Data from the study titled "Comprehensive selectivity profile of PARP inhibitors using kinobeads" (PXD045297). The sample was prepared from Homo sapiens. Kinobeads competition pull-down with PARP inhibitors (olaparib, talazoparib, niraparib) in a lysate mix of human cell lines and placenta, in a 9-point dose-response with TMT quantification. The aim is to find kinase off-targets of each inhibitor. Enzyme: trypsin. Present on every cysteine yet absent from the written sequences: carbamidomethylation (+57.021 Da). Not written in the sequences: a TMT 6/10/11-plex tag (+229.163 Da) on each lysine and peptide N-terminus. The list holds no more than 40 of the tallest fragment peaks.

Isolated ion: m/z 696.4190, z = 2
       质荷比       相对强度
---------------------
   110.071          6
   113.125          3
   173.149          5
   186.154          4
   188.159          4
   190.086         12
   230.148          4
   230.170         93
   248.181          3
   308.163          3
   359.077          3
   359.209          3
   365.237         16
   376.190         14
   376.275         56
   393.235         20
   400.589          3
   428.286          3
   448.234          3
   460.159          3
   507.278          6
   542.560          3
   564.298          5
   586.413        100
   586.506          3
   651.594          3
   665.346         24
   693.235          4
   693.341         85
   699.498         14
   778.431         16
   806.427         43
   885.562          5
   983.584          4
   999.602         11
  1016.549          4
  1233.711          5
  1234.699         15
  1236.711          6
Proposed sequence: GYDQIIPK (50%) or YGDQIIPK (15%)
Explained peaks (top candidate):
y1 376.275
y3 586.413
y4 699.498
b4 693.341
b5 806.427
a4 665.346
a5 778.431
cleaved tag 230.170